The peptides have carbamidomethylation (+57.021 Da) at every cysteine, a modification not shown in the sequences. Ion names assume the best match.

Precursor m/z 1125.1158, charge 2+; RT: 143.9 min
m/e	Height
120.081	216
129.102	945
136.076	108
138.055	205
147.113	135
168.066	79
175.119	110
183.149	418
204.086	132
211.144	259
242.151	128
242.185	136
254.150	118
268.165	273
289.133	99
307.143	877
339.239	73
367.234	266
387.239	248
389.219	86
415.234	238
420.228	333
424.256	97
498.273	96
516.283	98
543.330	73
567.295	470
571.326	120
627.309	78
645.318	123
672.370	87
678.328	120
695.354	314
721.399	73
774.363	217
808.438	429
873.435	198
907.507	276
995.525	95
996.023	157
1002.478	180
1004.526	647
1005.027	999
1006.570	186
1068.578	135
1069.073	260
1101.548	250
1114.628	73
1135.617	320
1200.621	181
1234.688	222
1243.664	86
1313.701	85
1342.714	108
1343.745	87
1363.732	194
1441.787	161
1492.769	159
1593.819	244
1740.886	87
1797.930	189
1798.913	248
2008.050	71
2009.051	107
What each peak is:
  147.11 y1
  307.14 y2
  420.23 y3
  567.30 y4
  695.35 y5
  808.44 y6
  907.51 y7
  1006.57 y8
  1135.62 y9
  1234.69 y10
  1363.73 y11
  1492.77 y12
  1593.82 y13
  1740.89 y14
  2008.05 y17
  1004.53 y17++
  1068.58 y18++
  242.19 b2
  339.24 b3
  1243.66 b11
  1342.71 b12
  1441.79 b13
  721.40 b13++
  129.10 y1-H2O
  289.13 y2-H2O
  678.33 y5-NH3
  995.53 y17-H2O++
  183.15 int(PL-CO)
  211.14 int(PL)
  242.15 int(LQ)
  268.17 int(PLG)
  389.22 int(LQF)
  415.23 int(PLGF)
  516.28 int(PLGFT)
  120.08 imm(F)
  996.02 y17-H2O++ 13C
  1005.03 y17++ 13C
  1069.07 y18++ 13C
  2009.05 y17 13C
First choice: IKPLGFTEEVEVVLQFICK (confident, 99%)
Modifications: only the fixed ones | Elemental formula: C105H169N23O29S | Monoisotopic mass: 2248.2177 Da | Precursor mass error: -0.3 ppm | Share of listed intensity explained: 74% | Bonds covered: 17 of 18 | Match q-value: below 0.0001 | Residues whose order the peaks leave open: L4-G5

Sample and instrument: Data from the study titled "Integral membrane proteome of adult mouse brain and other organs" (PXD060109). The analysed material came from Mus musculus. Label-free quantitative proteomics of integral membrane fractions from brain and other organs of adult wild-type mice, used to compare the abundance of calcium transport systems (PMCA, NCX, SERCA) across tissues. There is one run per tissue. Experimental condition: genotype: wild type; material: lung; extract: integral membrane fraction (carbonate-extracted); time: adult. Digest: trypsin.